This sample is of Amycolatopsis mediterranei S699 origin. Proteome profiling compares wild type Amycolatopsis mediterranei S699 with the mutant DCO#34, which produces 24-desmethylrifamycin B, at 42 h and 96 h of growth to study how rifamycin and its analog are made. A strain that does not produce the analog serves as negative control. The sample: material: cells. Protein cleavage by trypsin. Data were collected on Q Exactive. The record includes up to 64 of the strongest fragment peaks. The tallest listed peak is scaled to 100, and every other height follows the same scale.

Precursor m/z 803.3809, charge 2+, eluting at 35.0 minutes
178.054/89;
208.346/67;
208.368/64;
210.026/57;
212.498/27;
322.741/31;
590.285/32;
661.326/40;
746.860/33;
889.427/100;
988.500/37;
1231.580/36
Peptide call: GIGM[Oxidation]NEVEVAEANTR (90%)
PTMs: oxidation on M4
Chemical formula: C64H108N20O26S
Calculated mass: 1604.7464 Da
Mass error: +0.5 ppm
Intensity explained: 40%
Protein match: histidine kinase (RAM_12665, A0A9R0U7W1)
Residues: 566-580
Measured neutral mass: 1604.747 Da
Ion assignments: 590.29 y5 | 661.33 y6 | 889.43 y8 | 988.50 y9 | 1231.58 y11